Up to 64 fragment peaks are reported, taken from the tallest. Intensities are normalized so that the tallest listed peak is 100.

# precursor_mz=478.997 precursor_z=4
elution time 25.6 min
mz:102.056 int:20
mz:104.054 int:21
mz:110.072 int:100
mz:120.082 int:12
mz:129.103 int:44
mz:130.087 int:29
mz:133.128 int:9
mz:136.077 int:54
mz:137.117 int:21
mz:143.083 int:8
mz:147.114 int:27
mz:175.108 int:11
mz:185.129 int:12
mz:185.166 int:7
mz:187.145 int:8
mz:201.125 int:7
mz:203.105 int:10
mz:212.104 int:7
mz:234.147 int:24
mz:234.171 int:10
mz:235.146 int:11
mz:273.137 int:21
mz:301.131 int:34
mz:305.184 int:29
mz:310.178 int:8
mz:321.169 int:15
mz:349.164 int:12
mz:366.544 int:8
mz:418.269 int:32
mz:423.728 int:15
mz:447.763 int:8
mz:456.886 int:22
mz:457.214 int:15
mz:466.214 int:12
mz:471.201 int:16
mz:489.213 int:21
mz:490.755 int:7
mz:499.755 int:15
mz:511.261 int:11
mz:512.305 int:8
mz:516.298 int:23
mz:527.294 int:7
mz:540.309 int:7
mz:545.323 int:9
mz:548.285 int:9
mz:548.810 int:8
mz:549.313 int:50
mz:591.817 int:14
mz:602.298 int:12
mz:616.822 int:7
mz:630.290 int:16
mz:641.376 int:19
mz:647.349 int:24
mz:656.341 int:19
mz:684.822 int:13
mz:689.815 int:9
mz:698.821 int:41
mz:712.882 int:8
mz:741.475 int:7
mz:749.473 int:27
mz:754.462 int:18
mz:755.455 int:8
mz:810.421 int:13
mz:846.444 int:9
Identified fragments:
immonium E: 102.06
immonium H: 110.07
y1-H2O+: 129.10
y1-NH3+: 130.09
immonium Y: 136.08
y1+: 147.11
int(IA): 185.13
y4-NH3++: 201.13
y2+: 234.15
a2+: 273.14
b2+: 301.13
y3+: 305.18
y4+: 418.27
b11+++: 466.21
b4-H2O+: 471.20
b4+: 489.21
y9++: 527.29
y10++: 591.82
b5+: 602.30
b10++: 630.29
y11++: 656.34
b11-H2O++: 689.82
b11++: 698.82
y12++: 712.88
Proposed sequence: HYSTLEEQRDHVIASK
Probability: 99%
Modified residues: none
Elemental formula: C82H129N25O28
Calculated mass: 1911.9439 Da
Source protein: Golgin subfamily A member 1 (GOLGA1, Q92805)
Order taken from the database: H1-Y2, S3-T4, Q8-D10

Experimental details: This sample is of Homo sapiens origin. Experimental condition: extract: whole proteome; method: triplex SILAC (light/medium/heavy), basic reversed-phase fractionation, Q Exactive; silac mix: light DMSO, medium lenalidomide 1 uM, heavy lenalidomide 10 uM; fraction: 19. The sample was digested using trypsin. Which fragmentation method? HCD.